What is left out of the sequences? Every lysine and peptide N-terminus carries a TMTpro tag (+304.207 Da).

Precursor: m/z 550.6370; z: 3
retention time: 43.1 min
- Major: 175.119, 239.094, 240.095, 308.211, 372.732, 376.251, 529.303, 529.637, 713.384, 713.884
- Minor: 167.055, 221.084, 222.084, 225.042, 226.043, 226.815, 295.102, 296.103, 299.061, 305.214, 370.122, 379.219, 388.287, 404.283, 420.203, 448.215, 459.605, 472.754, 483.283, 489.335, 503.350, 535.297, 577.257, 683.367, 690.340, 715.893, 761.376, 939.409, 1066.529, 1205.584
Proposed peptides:
* VVPNDREITM[Oxidation]R (90%)
Modified residues: oxidation on M10 | Formula: C63[13C]7H121N19[15N]2O22S | Monoisotopic mass: 1648.8891 Da | Intensity explained: 21% | Bonds covered: 3 of 10 | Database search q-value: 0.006 | Precursor neutral mass: 1648.889 Da | Order not fixed by the main ion series: P3-M10
Assigned peaks:
m/z 175.12: y1
m/z 404.28: b1
m/z 503.35: b2
m/z 529.30: prec-64^3+
m/z 305.21: whole tag
m/z 529.64: prec-64^3+ isotope

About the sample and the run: The sample was digested using trypsin. The instrument was Orbitrap Fusion Lumos.